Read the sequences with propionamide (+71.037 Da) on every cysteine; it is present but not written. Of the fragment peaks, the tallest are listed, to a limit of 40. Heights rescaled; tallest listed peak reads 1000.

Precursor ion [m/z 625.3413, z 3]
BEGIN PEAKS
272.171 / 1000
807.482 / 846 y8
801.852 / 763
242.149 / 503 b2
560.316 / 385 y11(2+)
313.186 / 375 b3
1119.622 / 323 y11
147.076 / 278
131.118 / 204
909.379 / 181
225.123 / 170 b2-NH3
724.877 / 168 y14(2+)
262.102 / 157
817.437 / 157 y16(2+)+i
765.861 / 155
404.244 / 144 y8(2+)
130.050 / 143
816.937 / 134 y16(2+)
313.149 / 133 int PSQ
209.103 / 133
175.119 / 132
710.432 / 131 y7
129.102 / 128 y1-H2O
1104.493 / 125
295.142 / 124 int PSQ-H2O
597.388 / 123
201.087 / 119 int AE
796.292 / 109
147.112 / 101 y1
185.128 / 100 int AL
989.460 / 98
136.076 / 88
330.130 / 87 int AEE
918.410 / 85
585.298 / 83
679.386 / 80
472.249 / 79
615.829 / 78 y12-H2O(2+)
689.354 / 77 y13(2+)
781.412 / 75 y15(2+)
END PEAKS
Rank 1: LQALAEEPSQPPARPAAK
Conf.: strong, 90%
Other possibilities: none found
Modifications: none
Chemical formula: C82H136N24O26
Precursor mass error: -2.0 ppm
Intensity explained: 52%
Cleavages seen: 8 of 17
Taxon: Bos taurus
Neutral mass: 1873.002 Da
Order not fixed by the main ion series: L1-Q2, P8-Q10, P12-A17

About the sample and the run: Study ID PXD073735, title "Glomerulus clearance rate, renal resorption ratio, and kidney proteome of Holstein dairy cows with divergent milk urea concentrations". organism=Bos taurus. Recorded for this sample: strain: German Holstein; material: kidney cortex and medulla; medium: total mixed ration, 15% crude protein. Digestion: trypsin. Spectra from Q Exactive HF.